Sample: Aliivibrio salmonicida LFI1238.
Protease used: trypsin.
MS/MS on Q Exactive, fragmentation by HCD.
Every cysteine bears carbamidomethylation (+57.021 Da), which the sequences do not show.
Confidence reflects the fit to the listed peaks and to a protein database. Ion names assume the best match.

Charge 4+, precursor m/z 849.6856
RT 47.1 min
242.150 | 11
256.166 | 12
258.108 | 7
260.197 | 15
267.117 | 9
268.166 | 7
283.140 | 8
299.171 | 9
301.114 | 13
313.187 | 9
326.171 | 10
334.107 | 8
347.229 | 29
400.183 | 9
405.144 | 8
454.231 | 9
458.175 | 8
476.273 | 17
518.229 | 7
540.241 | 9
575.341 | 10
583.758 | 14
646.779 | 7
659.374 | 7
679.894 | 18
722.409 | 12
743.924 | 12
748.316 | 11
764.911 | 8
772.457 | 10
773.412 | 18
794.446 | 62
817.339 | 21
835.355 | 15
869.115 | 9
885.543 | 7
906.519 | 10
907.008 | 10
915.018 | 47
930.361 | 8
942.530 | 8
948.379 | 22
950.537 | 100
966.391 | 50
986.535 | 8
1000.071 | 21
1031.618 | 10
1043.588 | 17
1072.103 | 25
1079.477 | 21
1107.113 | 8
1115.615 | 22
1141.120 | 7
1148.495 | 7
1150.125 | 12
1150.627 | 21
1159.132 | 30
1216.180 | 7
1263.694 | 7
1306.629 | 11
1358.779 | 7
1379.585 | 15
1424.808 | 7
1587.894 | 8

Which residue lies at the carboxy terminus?
Lysine, written K.

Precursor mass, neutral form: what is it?
By the relation M = (m/z − 1.00728) × 4, M is 3394.713 Da.

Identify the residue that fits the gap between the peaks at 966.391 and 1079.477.
It works out to 113.086, which fits leucine or isoleucine (L/I) (residue mass 113.084).

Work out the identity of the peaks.
260.20 = y2, 347.23 = y3, 476.27 = y4, 575.34 = y5, 722.41 = y6, 1031.62 = y9, 1358.78 = y12, 679.89 = y12^2, 743.92 = y13^2, 1587.89 = y14, 794.45 = y14^2, 915.02 = y16^2, 950.54 = y17^2, 1000.07 = y18^2, 1043.59 = y19^2, 1072.10 = y20^2, 1115.62 = y21^2, 1159.13 = y22^2, 242.15 = b3, 518.23 = b5, 748.32 = b7, 835.36 = b8, 966.39 = b9, 1079.48 = b10, 1150.13 = y22-H2O^2, 1150.63 = y22-NH3^2, 454.23 = b5-CH4SO, 817.34 = b8-H2O, 948.38 = b9-H2O, 1148.50 = b11-H2O, 1379.59 = b14-H2O, 258.11 = AGE internal, 299.17 = VAQ internal, 313.19 = AQI internal, 334.11 = GEM(ox) internal, 405.14 = AGEM(ox) internal

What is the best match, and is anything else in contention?
IAGEM(ox)TESMLSSGSVAQITQGNRPIVFVESIK (confident)

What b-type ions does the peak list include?
b3, b5, b7, b8, b9 and b10.

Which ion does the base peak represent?
m/z 950.537 is assigned as y17^2, that is, the last 17 residues (AQITQGNRPIVFVESIK), charge 2+.

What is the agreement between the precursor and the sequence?
+0.6 ppm, based on a calculated m/z of 849.6851.